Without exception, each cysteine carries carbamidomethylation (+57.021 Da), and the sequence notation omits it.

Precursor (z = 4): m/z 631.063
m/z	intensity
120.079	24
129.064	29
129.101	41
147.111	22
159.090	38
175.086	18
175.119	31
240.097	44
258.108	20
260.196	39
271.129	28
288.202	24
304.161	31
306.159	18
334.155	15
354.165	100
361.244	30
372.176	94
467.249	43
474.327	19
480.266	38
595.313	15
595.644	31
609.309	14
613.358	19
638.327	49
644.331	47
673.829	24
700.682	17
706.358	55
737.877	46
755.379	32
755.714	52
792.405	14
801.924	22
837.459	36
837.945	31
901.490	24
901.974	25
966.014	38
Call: EQFWEQAKKEEELRKEEER
Confidence in the match: confident, 99%
Modified residues: none
Molecular formula: C109H169N31O38
Theoretical neutral mass: 2520.2245 Da
Protein's organism: Homo sapiens
Measured neutral mass: 2520.223 Da
Ions assigned: 354.165: int. EEL-H2O | 372.176: int. EEL | 706.358: y16 3+ | 755.714: y17 3+ isotope | 644.331: y15 3+ | 737.877: y11 2+ | 240.097: b2-H2O | 159.090: Imm-W | 480.266: y7 2+ | 755.379: y17 3+ | 175.119: y1 | 304.161: y2 | 673.829: y10 2+ | 120.079: Imm-F | 801.924: y12 2+ | 258.108: b2 | 609.309: y9 2+

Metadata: Sample from Homo sapiens. The sample: clinical group: histologically normal; time: fetal; material: heart; extract: basic reversed-phase peptide fractionation; method: basic reversed-phase fractionation, LTQ Orbitrap Elite; fraction: 06. Peptides were produced with trypsin as the protease. Fragment ions were generated by HCD.